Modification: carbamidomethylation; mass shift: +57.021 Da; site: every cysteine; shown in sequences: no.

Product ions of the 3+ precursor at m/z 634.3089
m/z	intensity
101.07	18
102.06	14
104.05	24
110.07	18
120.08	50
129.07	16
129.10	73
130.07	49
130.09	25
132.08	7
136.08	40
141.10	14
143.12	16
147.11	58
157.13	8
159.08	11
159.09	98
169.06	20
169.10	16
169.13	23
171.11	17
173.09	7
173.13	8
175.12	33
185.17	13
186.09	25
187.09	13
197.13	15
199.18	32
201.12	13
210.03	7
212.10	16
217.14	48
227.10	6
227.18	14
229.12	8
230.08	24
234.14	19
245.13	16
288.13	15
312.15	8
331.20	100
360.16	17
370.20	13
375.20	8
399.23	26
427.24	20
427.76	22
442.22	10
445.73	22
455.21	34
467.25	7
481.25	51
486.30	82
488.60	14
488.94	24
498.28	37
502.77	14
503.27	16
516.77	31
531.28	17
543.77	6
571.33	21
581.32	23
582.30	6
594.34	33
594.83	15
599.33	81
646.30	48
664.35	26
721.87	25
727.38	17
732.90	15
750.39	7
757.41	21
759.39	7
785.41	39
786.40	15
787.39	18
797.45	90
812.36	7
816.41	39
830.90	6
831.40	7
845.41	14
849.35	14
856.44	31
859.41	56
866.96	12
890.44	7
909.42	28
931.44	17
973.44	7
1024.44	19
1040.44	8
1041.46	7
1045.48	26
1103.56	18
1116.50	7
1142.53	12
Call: RAQAATWANDGLDAEPSK
Estimated confidence: 99%
Close rivals: none close
PTMs: none
Elemental formula: C80H125N25O29
Precursor mass error: -1.4 ppm
Matched intensity: 38%
Protein: Probable RNA-binding protein 19 (RBM19, Q9Y4C8)
Observed mass: 1899.905 Da
Order not fixed by the main ion series: R1-A4, A14-E15
Peak annotations:
| m/z | ion |
|---|---|
| 101.07 | immonium Q |
| 102.06 | immonium E |
| 129.10 | y1-H2O |
| 130.09 | y1-NH3 |
| 147.11 | y1 |
| 159.09 | immonium W |
| 234.14 | y2 |
| 331.20 | y3 |
| 427.24 | b4 |
| 481.25 | b5-NH3 |
| 498.28 | b5 |
| 531.28 | y5 |
| 571.33 | a6 |
| 581.32 | b6-H2O |
| 582.30 | b6-NH3 |
| 599.33 | b6 |
| 646.30 | y6 |
| 757.41 | a7 |
| 759.39 | y7 |
| 785.41 | b7 |
| 816.41 | y8 |
| 856.44 | b8 |
| 931.44 | y9 |
| 1045.48 | y10 |
| 1116.50 | y11 |
| 1142.53 | b11 |

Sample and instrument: Origin (species): Homo sapiens. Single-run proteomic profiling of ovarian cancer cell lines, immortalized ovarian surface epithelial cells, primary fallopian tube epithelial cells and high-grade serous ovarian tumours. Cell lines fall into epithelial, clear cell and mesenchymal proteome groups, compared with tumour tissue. Recorded for this sample: material: cell line; strain: OVISE. Digested with trypsin. Fragmentation method: HCD.